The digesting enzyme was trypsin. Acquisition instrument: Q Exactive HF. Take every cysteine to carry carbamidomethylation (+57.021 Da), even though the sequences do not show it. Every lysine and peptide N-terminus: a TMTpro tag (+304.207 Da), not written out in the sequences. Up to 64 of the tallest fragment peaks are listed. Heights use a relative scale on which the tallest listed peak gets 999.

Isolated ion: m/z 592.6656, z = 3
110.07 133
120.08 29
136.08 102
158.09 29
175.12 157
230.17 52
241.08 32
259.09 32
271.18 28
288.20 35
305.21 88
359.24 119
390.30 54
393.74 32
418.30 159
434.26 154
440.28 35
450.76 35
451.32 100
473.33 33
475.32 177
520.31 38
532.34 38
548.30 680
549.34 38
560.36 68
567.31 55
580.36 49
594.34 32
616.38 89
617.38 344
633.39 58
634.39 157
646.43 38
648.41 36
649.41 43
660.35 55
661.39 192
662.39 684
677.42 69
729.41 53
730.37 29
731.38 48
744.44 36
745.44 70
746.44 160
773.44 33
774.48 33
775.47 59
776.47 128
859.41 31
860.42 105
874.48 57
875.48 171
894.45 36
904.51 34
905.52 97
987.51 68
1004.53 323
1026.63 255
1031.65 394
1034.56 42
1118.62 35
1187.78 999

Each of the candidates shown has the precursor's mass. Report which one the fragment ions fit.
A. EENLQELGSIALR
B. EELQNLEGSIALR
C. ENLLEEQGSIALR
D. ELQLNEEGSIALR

C
Matched b and y ions by option: 5 for A, 5 for B, 9 for C and 5 for D.

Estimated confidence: 99%
Fragment matches: {"b2": 548.30, "b3": 661.39, "y1": 175.12, "b1": 434.26, "y3": 359.24, "y6": 616.38, "intact tag": 305.21, "a3": 633.39, "a2": 520.31, "y7": 744.44, "y2": 288.20, "b4": 774.48, "y1-17": 158.09, "y2-17": 271.18}